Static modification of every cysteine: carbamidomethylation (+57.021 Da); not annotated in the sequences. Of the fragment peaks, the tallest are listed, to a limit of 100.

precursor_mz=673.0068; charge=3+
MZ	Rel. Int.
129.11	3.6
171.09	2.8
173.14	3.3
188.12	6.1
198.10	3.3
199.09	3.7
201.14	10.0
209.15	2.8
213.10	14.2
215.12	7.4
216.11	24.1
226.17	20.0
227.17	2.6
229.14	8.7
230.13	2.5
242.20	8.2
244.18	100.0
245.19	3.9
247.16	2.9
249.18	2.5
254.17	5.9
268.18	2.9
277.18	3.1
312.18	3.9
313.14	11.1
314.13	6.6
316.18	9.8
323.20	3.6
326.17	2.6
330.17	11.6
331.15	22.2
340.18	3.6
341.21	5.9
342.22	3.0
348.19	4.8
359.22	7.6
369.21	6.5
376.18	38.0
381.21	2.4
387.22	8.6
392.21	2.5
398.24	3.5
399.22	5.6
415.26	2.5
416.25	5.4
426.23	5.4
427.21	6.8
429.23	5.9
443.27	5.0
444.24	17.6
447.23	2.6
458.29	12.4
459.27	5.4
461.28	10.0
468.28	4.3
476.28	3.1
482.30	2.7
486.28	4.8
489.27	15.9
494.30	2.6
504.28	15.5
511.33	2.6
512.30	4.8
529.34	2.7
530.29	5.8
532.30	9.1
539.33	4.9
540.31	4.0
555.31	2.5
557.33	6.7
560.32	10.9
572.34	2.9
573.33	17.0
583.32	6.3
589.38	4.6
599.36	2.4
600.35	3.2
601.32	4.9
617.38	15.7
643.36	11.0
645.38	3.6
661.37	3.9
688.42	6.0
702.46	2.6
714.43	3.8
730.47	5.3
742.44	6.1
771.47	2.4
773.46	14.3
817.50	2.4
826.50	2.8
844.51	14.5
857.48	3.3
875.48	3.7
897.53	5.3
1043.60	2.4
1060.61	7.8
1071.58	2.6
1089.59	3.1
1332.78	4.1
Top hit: NTDILKPDYLATVDVDPK
Match probability: 0.99
Molecular formula: C90H145N21O31
Precursor mass error: -21.3 ppm
Intensity explained: 45%
Bonds covered: 13 of 17
Organism: Sparus aurata
Observed mass: 2015.999 Da
Stretches of unproven order: N1-T2, P7-D8, T12-V13, P17-K18
Peak assignments: {"y1-H2O": 129.11, "a2": 188.12, "b2-H2O": 198.10, "b2-NH3": 199.09, "b2": 216.11, "y2-H2O": 226.17, "y2": 244.18, "b3-H2O": 313.14, "b3": 331.15, "y3-H2O": 341.21, "y3": 359.22, "y7++": 387.22, "b4-H2O": 426.23, "b4-NH3": 427.21, "b4": 444.24, "y4": 458.29, "b5-H2O": 539.33, "y5-H2O": 555.31, "b5": 557.33, "y5": 573.33, "y7": 773.46, "y8-H2O": 826.50, "y8": 844.51, "b8": 897.53, "b9": 1060.61, "y12": 1332.78}

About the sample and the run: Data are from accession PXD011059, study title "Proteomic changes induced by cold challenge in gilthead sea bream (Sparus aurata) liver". The sample was obtained from Sparus aurata. The sample: material: liver (pool of three fish); time: t0 (start, 18 °C); medium: experimental feed formulation; setting: recirculating aquaculture system tanks; extract: urea/thiourea/CHAPS protein extract, filter-aided tryptic digest. The protease here was trypsin. Recorded on Q-Tof Ultima. Fragment m/z values are accurate only to about 0.5.